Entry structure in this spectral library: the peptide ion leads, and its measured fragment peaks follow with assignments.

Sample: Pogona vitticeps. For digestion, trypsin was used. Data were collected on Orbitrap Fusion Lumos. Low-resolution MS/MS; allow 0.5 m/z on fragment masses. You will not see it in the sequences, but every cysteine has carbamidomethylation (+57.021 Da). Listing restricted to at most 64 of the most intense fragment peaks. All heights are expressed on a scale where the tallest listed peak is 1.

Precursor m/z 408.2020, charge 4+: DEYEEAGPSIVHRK
155.16 [0.08]
173.20 [0.11]
175.20 [0.08]
185.27 [0.10]
217.22 [0.23]
241.14 [0.08]
242.16 [0.10]
245.21 [0.39] b2+
259.22 [0.09]
265.20 [0.11]
270.25 [0.09]
279.82 [0.45] y7+++
293.15 [0.27]
294.23 [0.10]
298.40 [0.11]
303.30 [0.13] y2+
309.27 [0.09]
312.22 [0.09]
327.08 [0.15]
337.25 [0.10]
354.95 [0.14]
356.33 [0.09]
361.39 [0.13]
370.58 [0.44] y6++
373.05 [0.08]
374.27 [0.12]
376.34 [0.08]
380.22 [0.12] a3+
383.42 [0.09]
385.56 [0.09]
390.22 [0.14] b3-H2O+
394.61 [0.08]
399.41 [0.12]
404.20 [0.13]
411.37 [0.14]
418.97 [0.84] y7++
422.23 [0.20]
423.39 [0.08]
438.50 [0.15]
440.35 [0.40] y3+
447.50 [1.00] y8++
450.29 [0.09]
457.31 [0.09]
474.52 [0.10]
482.89 [0.30] y9++
483.53 [0.09]
485.36 [0.11]
491.17 [0.09]
510.43 [0.08]
519.20 [0.15] b4-H2O+
522.31 [0.09]
524.40 [0.10]
528.23 [0.10]
529.27 [0.14]
537.22 [0.28] b4+
539.39 [0.78] y4+
547.46 [0.11] y10++
562.47 [0.09]
593.64 [0.11]
611.45 [0.19]
648.20 [0.09]
652.45 [0.32] y5+
666.30 [0.18] b5+
739.47 [0.65] y6+
Match probability: 99%